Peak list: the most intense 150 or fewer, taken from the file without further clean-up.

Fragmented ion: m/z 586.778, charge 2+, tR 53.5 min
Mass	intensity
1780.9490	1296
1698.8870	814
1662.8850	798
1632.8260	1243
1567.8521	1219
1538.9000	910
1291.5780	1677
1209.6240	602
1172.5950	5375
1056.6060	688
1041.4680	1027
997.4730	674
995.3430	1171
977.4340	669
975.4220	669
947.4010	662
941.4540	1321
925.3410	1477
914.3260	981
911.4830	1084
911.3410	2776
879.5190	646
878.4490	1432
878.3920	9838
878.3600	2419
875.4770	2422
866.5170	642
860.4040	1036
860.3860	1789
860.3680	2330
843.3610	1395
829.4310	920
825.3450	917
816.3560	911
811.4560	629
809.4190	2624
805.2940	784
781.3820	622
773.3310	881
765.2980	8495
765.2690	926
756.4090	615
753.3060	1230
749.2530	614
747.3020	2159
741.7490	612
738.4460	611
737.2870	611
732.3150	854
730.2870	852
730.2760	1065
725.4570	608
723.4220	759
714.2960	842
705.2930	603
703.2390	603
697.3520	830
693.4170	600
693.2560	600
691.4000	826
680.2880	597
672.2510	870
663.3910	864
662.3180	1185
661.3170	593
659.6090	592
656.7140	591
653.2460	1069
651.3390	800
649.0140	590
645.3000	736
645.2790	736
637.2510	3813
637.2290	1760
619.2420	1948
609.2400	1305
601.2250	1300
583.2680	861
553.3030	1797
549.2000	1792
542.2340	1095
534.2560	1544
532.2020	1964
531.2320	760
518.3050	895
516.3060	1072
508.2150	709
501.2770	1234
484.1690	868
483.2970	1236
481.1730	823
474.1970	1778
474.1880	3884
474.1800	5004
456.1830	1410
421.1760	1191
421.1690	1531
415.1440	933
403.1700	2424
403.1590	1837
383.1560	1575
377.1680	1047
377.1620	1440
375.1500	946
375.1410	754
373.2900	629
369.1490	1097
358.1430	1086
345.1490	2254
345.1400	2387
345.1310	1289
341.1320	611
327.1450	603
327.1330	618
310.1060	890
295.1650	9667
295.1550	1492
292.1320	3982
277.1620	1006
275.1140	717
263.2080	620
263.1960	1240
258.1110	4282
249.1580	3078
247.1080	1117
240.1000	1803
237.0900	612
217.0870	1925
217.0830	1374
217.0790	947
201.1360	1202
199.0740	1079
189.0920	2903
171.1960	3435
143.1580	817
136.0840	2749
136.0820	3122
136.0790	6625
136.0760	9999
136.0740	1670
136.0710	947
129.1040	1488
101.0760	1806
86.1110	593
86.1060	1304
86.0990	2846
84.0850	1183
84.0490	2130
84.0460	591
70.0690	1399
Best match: SEQEYQLYL, very strong, 99%
Modifications: none | Elemental formula: C53H77N11O19 | Monoisotopic mass: 1171.5397 Da | Explained intensity: 28% | Backbone bonds with an ion: 7 of 8 | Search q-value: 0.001 | Source protein: DNA methyltransferase 1-associated protein 1 (DMAP1, Q9NPF5) | Position in protein: 139-147 | Taxon: Homo sapiens
Matched peaks:
  295.1650 y2
  217.0830 b2
  345.1400 b3
  474.1800 b4
  637.2510 b5
  765.2980 b6
  878.3920 b7
  1041.4680 b8
  199.0740 b2-H2O
  327.1330 b3-H2O
  619.2420 b5-H2O
  747.3020 b6-H2O
  860.3860 b7-H2O
  403.1590 QEY-H2O internal
  421.1690 QEY internal
  534.2560 EYQL internal
  84.0460 Imm-E-H2O
  86.0990 Imm-L/I
  136.0760 Imm-Y

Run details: Sample source (organism): Homo sapiens. Sample details: strain: LCL 721.220; material: B-lymphoblast cell line; genotype: HLA-B*44:05 with tapasin; extract: MHC class I immunoaffinity purified peptides, acid eluted; fraction: 2. The peptides were analyzed without enzymatic digestion. MS used: TripleTOF 5600.